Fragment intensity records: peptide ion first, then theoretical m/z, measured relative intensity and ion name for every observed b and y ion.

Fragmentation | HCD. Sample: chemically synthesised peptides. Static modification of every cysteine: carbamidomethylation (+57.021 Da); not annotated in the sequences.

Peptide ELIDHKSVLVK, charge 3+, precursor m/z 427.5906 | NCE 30
925.547 : 5 (y(8))
810.520 : 3 (y(7))
673.461 : 27 (y(6))
576.361 : 8 (y(10)++)
567.830 : 2 (b(10)++)
545.366 : 27 (y(5))
519.819 : 51 (y(9)++)
463.277 : 78 (y(8)++)
458.334 : 7 (y(4))
405.763 : 100 (y(7)++)
359.265 : 17 (y(3))
337.234 : 2 (y(6)++)
246.181 : 26 (y(2))
243.134 : 6 (b(2))
147.113 : 62 (y(1))

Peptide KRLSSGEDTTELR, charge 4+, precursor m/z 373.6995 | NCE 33
873.442 : 5 (b(8))
758.416 : 9 (b(7))
629.373 : 8 (b(6))
619.341 : 2 (y(5))
518.293 : 35 (y(4))
487.749 : 4 (b(9)++)
485.319 : 4 (b(4))
437.225 : 41 (b(8)++)
417.246 : 84 (y(3))
398.287 : 1 (b(3))
379.711 : 25 (b(7)++)
315.190 : 8 (b(6)++)
310.174 : 3 (y(5)++)
288.203 : 100 (y(2))
286.679 : 1 (b(5)++)
285.203 : 4 (b(2))
259.650 : 4 (y(4)++)
209.126 : 2 (y(3)++)
199.647 : 1 (b(3)++)
175.119 : 79 (y(1))
144.605 : 1 (y(2)++)

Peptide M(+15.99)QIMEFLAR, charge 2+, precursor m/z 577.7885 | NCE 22
1007.534 : 6 (y(8))
980.458 : 2 (b(8))
909.421 : 3 (b(7))
879.476 : 75 (y(7))
796.337 : 2 (b(6))
766.392 : 100 (y(6))
649.268 : 7 (b(5))
635.351 : 30 (y(5))
520.226 : 9 (b(4))
506.309 : 23 (y(4))
504.271 : 1 (y(8)++)
440.241 : 1 (y(7)++)
389.185 : 63 (b(3))
383.699 : 1 (y(6)++)
359.240 : 8 (y(3))
276.101 : 67 (b(2))
246.156 : 13 (y(2))
175.119 : 9 (y(1))

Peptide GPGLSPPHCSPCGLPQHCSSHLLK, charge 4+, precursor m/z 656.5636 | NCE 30
1206.605 : 35 (y(10))
1057.988 : 27 (y(18)++)
981.493 : 11 (y(8))
860.917 : 9 (y(15)++)
844.435 : 26 (y(7))
823.724 : 53 (y(22)+++)
817.401 : 28 (y(14)++)
767.022 : 55 (y(20)+++)
738.012 : 100 (y(19)+++)
705.661 : 22 (y(18)+++)
603.806 : 49 (y(10)++)
491.250 : 11 (y(8)++)
412.219 : 12 (b(5))
325.187 : 21 (b(4))
260.197 : 12 (y(2))
212.103 : 68 (b(3))
155.081 : 44 (b(2))
147.113 : 21 (y(1))

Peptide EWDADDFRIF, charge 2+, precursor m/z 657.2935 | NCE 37
1184.537 : 2 (y(9))
1035.417 : 2 (b(8))
998.458 : 53 (y(8))
883.431 : 39 (y(7))
812.394 : 34 (y(6))
697.367 : 39 (y(5))
582.340 : 100 (y(4))
435.271 : 18 (y(3))
431.156 : 2 (b(3))
316.129 : 2 (b(2))
279.170 : 4 (y(2))
166.086 : 17 (y(1))

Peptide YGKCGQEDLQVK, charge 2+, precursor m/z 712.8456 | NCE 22
1278.578 : 19 (b(11))
1179.510 : 19 (b(10))
1076.504 : 67 (y(9))
1051.451 : 12 (b(9))
938.367 : 39 (b(8))
916.473 : 41 (y(8))
859.452 : 8 (y(7))
823.340 : 14 (b(7))
731.393 : 18 (y(6))
694.298 : 24 (b(6))
639.793 : 24 (b(11)++)
631.314 : 41 (y(11)++)
602.803 : 100 (y(10)++)
602.351 : 14 (y(5))
590.259 : 11 (b(10)++)
566.239 : 4 (b(5))
509.218 : 34 (b(4))
487.324 : 51 (y(4))
374.240 : 15 (y(3))
349.187 : 36 (b(3))
246.181 : 28 (y(2))
147.113 : 19 (y(1))